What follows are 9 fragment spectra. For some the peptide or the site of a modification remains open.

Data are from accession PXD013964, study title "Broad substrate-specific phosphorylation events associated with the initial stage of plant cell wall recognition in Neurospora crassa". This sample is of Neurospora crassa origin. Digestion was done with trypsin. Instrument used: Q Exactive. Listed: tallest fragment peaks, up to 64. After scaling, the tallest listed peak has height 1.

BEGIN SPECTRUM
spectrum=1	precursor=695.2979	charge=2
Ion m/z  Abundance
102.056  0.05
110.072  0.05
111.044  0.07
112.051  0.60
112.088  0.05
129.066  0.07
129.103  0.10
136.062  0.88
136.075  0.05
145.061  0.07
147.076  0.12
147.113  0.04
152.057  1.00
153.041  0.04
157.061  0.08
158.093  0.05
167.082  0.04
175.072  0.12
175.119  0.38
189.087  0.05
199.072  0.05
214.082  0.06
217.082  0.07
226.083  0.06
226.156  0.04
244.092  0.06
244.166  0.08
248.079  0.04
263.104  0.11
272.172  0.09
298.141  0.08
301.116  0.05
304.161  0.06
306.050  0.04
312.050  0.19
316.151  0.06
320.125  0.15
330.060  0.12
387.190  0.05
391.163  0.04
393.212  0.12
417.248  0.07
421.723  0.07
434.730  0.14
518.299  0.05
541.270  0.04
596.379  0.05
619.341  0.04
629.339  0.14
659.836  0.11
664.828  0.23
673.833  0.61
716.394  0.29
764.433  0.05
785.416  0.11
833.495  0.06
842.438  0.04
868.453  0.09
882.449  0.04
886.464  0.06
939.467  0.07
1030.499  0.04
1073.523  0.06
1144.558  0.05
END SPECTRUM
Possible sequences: {"SSSGSTS[+79.9663]PTTLER": "very high"}
Explained intensity: 22% | Precursor neutral mass: 1388.581 Da
Annotation: 102.056 = E immonium, 112.088 = R-NH3 immonium, 147.076 = a2, 157.061 = b2-H2O, 158.093 = y1-NH3, 175.072 = b2, 175.119 = y1, 244.092 = b3-H2O, 301.116 = b4-H2O, 304.161 = y2, 393.212 = y7-H3PO4++, 417.248 = y3, 518.299 = y4, 619.341 = y5, 716.394 = y6, 785.416 = y7-H3PO4, 886.464 = y8-H3PO4

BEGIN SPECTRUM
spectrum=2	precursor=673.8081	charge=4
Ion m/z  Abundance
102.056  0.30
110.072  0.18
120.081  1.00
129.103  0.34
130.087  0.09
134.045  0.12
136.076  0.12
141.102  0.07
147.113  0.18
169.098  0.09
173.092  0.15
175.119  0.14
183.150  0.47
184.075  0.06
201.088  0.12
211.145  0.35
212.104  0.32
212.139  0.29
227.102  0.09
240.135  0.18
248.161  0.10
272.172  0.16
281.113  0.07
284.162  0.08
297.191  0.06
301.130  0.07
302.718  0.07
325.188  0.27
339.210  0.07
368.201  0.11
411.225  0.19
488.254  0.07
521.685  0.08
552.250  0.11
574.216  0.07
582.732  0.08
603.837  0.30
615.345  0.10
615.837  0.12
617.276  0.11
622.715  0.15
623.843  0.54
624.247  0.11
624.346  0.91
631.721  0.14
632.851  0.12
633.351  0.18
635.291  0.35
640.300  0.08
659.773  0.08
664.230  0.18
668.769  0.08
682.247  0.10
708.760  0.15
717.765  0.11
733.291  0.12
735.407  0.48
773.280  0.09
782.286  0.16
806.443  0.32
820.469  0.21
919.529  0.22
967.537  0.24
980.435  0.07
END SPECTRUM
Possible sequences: {"EREHT[+79.9663]PDDSDTAEPLIAPNIYTK": "high", "EREHTPDDS[+79.9663]DTAEPLIAPNIYTK": "very low"}
Too few site-determining ions to place the modification firmly.
Explained intensity: 38% | Precursor neutral mass: 2691.203 Da
Annotation (first sequence): 102.056 = a1, 110.072 = H immonium, 129.103 = y1-H2O, 130.087 = y1-NH3, 136.076 = Y immonium, 147.113 = y1, 248.161 = y2, 325.188 = internal PNI, 411.225 = y3, 488.254 = internal PNIY, 521.685 = b8-H2O++, 552.250 = b4, 582.732 = b10-H3PO4++, 622.715 = b10-H2O++, 631.721 = b10++, 635.291 = b5-H3PO4, 668.769 = b12-H3PO4++, 682.247 = b11++, 708.760 = b12-H2O++, 717.765 = b12++, 733.291 = b13-H3PO4++, 735.407 = y6, 773.280 = b13-H2O++, 782.286 = b13++, 806.443 = y7, 919.529 = y8

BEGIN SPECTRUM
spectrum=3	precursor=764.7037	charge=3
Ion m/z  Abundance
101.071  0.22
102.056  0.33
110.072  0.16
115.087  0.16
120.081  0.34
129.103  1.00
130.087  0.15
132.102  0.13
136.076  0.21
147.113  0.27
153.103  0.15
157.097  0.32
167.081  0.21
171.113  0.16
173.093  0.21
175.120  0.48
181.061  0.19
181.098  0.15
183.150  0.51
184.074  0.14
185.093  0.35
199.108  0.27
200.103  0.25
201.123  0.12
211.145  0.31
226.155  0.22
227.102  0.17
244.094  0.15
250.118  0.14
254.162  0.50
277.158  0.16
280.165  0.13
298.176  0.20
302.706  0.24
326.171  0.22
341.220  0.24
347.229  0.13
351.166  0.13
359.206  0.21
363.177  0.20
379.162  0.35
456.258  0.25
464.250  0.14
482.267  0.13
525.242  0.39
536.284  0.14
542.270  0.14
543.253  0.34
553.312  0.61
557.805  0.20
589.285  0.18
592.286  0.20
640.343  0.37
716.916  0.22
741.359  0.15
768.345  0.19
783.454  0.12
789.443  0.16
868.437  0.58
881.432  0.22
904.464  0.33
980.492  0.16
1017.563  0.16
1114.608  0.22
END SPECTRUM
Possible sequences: {"[+42.0106]-SSPTPLSTTPS[+79.9663]PLDAEIESLK": "very low", "[+42.0106]-SSPTPLSTT[+79.9663]PSPLDAEIESLK": "very low", "[+42.0106]-SSPT[+79.9663]PLSTTPSPLDAEIESLK": "very low", "[+42.0106]-SS[+79.9663]PTPLSTTPSPLDAEIESLK": "very low"}
Too few site-determining ions to place the modification firmly.
Precursor neutral mass: 2291.089 Da
Annotation (first sequence): 102.056 = a1, 129.103 = y1-H2O, 130.087 = y1-NH3, 147.113 = y1, 347.229 = y3, 557.805 = y10++, 789.443 = y7, 904.464 = y8, 1017.563 = y9, 1114.608 = y10

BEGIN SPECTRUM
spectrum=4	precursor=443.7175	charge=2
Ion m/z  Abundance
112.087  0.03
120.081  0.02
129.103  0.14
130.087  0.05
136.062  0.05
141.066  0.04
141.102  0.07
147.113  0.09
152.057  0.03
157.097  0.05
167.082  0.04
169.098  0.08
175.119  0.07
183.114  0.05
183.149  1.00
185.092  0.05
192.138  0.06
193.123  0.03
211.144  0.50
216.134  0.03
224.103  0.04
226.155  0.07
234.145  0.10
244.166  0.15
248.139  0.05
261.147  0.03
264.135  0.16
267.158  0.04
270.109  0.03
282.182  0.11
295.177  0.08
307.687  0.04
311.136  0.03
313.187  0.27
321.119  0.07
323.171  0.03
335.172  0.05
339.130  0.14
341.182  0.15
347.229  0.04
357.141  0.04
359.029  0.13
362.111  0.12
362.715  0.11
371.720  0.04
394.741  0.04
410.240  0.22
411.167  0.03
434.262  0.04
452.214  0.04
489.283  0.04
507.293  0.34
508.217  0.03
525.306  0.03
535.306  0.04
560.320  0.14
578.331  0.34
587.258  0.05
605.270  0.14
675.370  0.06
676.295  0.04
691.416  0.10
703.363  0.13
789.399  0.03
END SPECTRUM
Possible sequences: {"LS[+79.9663]ATSLSK": "high"}
Explained intensity: 10% | Precursor neutral mass: 885.420 Da
Annotation: 129.103 = y1-H2O, 130.087 = y1-NH3, 147.113 = y1, 183.114 = b2-H3PO4, 216.134 = y2-H2O, 234.145 = y2, 347.229 = y3, 434.262 = y4, 535.306 = y5, 675.370 = y7-H3PO4

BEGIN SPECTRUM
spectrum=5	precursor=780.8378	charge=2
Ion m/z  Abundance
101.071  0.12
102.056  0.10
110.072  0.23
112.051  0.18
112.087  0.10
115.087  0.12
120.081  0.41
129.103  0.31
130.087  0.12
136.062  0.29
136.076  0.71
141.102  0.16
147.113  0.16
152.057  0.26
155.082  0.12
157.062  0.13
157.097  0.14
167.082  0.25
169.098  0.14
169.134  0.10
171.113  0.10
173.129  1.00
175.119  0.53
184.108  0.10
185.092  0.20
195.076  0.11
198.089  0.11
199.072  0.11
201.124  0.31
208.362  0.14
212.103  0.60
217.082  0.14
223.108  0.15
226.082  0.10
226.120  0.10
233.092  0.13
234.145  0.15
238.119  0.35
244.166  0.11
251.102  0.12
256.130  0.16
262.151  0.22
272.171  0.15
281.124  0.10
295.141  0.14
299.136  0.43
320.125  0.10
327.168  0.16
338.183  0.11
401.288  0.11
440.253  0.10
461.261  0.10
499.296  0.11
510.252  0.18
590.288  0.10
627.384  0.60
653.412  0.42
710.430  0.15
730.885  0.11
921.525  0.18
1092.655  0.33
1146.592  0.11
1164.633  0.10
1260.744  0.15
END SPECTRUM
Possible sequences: {"SISSS[+79.9663]PNT[+79.9663]PELLR": "low", "SISS[+79.9663]SPNT[+79.9663]PELLR": "very low", "SIS[+79.9663]SSPNT[+79.9663]PELLR": "very low"}
Too few site-determining ions to place the modification firmly.
Precursor neutral mass: 1559.661 Da
Annotation (first sequence): 102.056 = E immonium, 112.087 = R-NH3 immonium, 173.129 = a2, 175.119 = y1, 201.124 = b2, 401.288 = y3, 461.261 = y8-H3PO4++, 510.252 = y8++, 627.384 = y5, 921.525 = y8-H3PO4

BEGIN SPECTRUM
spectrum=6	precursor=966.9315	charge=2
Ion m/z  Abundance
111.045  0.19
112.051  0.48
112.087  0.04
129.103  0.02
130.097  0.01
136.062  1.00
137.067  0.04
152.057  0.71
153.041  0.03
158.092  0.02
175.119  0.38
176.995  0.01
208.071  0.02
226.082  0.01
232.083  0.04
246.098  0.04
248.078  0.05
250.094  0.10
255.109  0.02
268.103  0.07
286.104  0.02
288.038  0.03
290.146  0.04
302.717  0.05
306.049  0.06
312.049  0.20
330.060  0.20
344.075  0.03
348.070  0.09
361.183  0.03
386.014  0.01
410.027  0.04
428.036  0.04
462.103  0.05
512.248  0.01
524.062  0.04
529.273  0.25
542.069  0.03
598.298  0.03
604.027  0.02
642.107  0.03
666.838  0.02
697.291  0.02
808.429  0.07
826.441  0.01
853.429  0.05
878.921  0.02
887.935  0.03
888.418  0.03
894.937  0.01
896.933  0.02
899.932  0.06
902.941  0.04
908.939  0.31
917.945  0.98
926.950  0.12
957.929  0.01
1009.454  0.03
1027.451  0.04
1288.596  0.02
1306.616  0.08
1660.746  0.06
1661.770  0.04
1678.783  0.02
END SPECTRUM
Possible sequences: {"ESSAQGHSSRPIS[+79.9663]PAADR": "high"}
Explained intensity: 32% | Precursor neutral mass: 1931.848 Da
Annotation: 112.087 = R-NH3 immonium, 158.092 = y1-NH3, 175.119 = y1, 286.104 = b3-H2O, 290.146 = y2, 361.183 = y3, 512.248 = y5-NH3, 529.273 = y5, 598.298 = y6-H3PO4, 666.838 = y13-H3PO4++, 697.291 = b7, 808.429 = y8-H3PO4, 853.429 = y17-H3PO4++, 917.945 = parent-H3PO4++, 957.929 = parent-H2O++, 1009.454 = b10-H2O, 1027.451 = b10, 1306.616 = b13-H3PO4

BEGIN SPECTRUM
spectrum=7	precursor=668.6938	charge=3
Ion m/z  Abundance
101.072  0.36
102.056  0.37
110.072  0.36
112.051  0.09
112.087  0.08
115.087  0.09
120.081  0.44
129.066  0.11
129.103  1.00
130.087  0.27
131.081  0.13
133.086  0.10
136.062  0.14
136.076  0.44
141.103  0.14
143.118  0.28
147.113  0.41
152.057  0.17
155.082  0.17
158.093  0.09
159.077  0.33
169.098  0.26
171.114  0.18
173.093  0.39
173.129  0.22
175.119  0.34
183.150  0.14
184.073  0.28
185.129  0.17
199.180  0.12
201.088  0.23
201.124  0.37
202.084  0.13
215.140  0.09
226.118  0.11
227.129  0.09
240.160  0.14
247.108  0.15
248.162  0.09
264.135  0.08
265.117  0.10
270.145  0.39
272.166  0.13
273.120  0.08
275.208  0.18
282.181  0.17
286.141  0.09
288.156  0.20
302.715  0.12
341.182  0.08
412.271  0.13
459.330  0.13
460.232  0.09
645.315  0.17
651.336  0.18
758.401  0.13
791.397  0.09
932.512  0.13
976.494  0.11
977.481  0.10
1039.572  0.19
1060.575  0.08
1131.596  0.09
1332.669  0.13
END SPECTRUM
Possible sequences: {"TGISSIISNAQNETEALKK": "high"}
Explained intensity: 30% | Precursor neutral mass: 2003.060 Da
Annotation: 101.072 = Q immonium, 102.056 = E immonium, 129.103 = y1-H2O, 130.087 = y1-NH3, 131.081 = a2, 147.113 = y1, 159.077 = b2, 275.208 = y2, 341.182 = b4-H2O, 459.330 = y4, 932.512 = y8, 1060.575 = y9, 1131.596 = y10, 1332.669 = y12

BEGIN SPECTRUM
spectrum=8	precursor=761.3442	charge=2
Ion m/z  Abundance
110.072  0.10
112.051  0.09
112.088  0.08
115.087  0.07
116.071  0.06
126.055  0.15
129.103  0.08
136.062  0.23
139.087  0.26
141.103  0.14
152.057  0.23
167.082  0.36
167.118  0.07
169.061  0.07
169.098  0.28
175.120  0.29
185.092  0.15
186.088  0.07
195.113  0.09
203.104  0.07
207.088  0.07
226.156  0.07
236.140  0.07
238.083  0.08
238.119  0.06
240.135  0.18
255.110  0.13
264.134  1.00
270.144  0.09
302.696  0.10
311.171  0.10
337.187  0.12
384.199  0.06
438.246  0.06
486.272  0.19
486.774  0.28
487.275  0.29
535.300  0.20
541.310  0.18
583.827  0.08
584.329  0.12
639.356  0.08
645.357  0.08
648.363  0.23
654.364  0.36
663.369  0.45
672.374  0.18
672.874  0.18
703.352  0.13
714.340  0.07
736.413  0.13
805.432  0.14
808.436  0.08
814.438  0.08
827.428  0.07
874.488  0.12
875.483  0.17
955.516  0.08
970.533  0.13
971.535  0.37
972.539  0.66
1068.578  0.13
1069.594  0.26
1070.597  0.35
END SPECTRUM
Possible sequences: {"RSS[+79.9663]ASS[+79.9663]VQILASR": "very low", "RS[+79.9663]SASS[+79.9663]VQILASR": "very low", "RSS[+79.9663]AS[+79.9663]SVQILASR": "very low", "RS[+79.9663]SAS[+79.9663]SVQILASR": "very low"}
Too few site-determining ions to place the modification firmly.
Precursor neutral mass: 1520.674 Da
Annotation (first sequence): 112.088 = R-NH3 immonium, 175.120 = y1, 384.199 = b4-H3PO4

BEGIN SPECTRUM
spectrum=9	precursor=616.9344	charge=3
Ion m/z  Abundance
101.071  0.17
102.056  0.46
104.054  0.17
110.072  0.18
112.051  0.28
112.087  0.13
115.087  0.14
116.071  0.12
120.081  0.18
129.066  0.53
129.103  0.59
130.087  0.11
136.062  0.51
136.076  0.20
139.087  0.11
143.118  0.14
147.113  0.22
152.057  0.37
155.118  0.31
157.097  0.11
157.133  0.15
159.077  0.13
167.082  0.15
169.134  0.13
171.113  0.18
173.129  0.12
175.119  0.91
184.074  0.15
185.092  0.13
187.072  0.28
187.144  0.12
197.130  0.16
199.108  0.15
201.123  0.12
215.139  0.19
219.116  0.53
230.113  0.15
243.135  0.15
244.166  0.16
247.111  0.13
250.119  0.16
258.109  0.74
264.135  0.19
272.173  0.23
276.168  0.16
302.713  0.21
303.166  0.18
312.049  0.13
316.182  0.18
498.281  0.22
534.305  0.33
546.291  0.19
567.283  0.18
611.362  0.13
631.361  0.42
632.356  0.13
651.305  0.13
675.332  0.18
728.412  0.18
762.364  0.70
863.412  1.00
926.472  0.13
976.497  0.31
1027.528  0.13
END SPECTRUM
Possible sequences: {"M[+15.9949]VSTGTMTES[+79.9663]PPPVYR": "high", "M[+15.9949]VSTGTMT[+79.9663]ESPPPVYR": "very low"}
Too few site-determining ions to place the modification firmly.
Explained intensity: 25% | Precursor neutral mass: 1847.781 Da
Annotation (first sequence): 102.056 = E immonium, 104.054 = M immonium, 112.087 = R-NH3 immonium, 136.076 = Y immonium, 175.119 = y1, 219.116 = a2, 247.111 = b2, 316.182 = y5++, 534.305 = y4, 631.361 = y5, 728.412 = y6, 926.472 = y8-H3PO4, 1027.528 = y9-H3PO4